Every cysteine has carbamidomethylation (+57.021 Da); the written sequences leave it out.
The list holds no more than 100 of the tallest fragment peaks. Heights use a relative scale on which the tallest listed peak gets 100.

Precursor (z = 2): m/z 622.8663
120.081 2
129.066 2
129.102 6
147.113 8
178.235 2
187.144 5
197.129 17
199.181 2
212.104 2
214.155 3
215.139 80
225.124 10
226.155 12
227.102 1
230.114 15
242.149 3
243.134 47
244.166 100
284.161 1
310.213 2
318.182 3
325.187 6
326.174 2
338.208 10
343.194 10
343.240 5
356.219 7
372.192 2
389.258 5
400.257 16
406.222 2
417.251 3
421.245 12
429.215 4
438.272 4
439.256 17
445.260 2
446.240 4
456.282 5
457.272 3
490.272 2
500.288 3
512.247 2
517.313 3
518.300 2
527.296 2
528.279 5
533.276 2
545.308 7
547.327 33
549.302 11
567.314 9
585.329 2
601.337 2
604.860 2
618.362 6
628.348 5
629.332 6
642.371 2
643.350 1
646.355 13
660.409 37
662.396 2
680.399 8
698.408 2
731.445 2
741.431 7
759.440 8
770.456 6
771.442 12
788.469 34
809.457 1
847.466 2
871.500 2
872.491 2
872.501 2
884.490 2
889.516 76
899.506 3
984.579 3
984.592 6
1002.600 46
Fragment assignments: 147.11 y1, 244.17 y2, 400.26 y4, 547.33 y5, 660.41 y6, 788.47 y7, 889.52 y8, 445.26 y8 2+, 1002.60 y9, 243.13 b2, 356.22 b3, 585.33 b5, 698.41 b6, 129.10 y1-H2O, 226.16 y2-H2O, 771.44 y7-NH3, 871.50 y8-H2O, 872.49 y8-NH3, 984.59 y9-H2O, 225.12 b2-H2O, 338.21 b3-H2O, 439.26 b4-H2O, 567.31 b5-H2O, 680.40 b6-H2O, 884.49 b8-H2O, 215.14 a2, 197.13 internal VP, 212.10 internal TQ-H2O, 214.16 internal QI-CO, 230.11 internal TQ, 242.15 internal QI, 318.18 internal IFG, 417.25 internal IFGV, 446.24 internal QIFG, 456.28 internal LLTQ, 120.08 imm F
Candidate: ELLTQIFGVPK (almost certain, 99%)
Modifications: none
Molecular formula: C59H97N13O16
Theoretical neutral mass: 1243.7176 Da
Intensity explained: 78%
Cleavages seen: 8 of 10
Protein match: Ribosome biogenesis protein BRX1 homolog (LOC113495473, A0A7E5VP27)
Organism: Trichoplusia ni
Residues whose order the peaks leave open: E1-L2, G8-V9

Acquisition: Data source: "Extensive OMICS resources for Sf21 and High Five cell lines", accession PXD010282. Species listed for the study: Spodoptera frugiperda and Trichoplusia ni. Experimental condition: strain: High Five; material: cells; extract: tryptic peptides, high pH reversed-phase prefractionated; method: MaxQuant Andromeda peak list, HCD FTMS. Digestion enzyme: trypsin. Multiply charged fragments may be listed at their singly charged m/z, since the data were charge-deconvoluted.